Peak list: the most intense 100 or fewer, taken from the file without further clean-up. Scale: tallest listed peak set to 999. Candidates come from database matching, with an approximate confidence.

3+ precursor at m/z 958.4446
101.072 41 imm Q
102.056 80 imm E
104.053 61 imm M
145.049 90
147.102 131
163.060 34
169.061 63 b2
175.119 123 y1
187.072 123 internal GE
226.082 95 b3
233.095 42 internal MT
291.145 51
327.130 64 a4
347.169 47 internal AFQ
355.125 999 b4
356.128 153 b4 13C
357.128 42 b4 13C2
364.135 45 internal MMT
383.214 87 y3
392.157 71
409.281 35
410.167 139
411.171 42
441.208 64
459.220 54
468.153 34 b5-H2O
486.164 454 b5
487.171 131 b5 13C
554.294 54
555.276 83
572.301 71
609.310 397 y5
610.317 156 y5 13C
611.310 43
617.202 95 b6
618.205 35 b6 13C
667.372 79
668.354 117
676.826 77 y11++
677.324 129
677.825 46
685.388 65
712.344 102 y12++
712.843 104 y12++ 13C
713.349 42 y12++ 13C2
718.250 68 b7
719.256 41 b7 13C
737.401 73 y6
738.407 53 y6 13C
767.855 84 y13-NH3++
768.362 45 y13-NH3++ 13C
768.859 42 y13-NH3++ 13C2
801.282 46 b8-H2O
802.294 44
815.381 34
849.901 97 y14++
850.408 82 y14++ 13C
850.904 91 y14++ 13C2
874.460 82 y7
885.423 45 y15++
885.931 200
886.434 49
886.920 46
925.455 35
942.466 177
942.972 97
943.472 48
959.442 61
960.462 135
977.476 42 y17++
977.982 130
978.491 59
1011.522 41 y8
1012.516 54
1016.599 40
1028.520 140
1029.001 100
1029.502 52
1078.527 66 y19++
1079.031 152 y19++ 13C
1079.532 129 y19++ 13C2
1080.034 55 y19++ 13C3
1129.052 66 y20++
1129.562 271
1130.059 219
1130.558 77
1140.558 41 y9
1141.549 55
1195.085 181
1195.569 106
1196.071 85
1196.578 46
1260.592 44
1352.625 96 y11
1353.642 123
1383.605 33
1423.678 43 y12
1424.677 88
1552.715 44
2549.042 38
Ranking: {"AN[Ammonia-loss]GEMMTTTALAFQAPDEHHKPEHAR": "70%"}
Observed mass: 2872.312 Da

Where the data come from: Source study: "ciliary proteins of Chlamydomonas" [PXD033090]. Organism of origin: Chlamydomonas reinhardtii. Conditions of this sample: strain: 21gr (CC-1690, mt+); genotype: wild type; material: cilia. Digested with trypsin. Instrument used: Q Exactive HF. Fragmentation used: HCD.